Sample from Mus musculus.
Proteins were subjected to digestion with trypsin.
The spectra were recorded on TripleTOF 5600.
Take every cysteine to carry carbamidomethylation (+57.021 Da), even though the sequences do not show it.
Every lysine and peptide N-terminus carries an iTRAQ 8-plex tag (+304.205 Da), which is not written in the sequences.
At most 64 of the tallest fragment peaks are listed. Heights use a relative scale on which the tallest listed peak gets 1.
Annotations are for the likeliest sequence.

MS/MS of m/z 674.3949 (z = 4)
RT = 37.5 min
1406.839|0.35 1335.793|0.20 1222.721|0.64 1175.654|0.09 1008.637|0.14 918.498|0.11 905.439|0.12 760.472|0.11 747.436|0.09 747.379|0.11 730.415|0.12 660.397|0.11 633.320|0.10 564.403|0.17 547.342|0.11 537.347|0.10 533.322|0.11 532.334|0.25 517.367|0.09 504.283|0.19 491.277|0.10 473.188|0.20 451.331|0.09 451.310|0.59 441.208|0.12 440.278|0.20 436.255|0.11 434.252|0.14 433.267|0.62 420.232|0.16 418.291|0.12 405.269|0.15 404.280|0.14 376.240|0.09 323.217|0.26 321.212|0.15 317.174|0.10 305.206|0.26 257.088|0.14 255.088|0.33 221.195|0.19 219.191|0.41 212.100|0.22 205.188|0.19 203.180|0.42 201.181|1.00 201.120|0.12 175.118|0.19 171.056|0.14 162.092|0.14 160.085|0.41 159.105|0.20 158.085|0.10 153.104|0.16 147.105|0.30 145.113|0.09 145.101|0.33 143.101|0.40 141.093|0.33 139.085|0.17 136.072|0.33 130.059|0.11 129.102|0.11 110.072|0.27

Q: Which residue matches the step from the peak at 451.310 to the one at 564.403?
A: The gap is 113.093, which matches leucine or isoleucine (L/I), residue mass 113.084.

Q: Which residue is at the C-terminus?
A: Lysine [K].

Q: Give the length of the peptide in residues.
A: The peptide has 17 residues.

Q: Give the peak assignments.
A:
* 451.310 = y1 +K
* 564.403 = y2 +L
* 1175.654 = y8
* 404.280 = b1 +V
* 1008.637 = b4 +KGD
* 1222.721 = b6 +VD
* 1335.793 = b7 +L
* 1406.839 = b8 +A
* 760.472 = b9++ +L

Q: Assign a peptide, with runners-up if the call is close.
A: VKGDVDLALPNVEGDLK
Confidence in the match: secure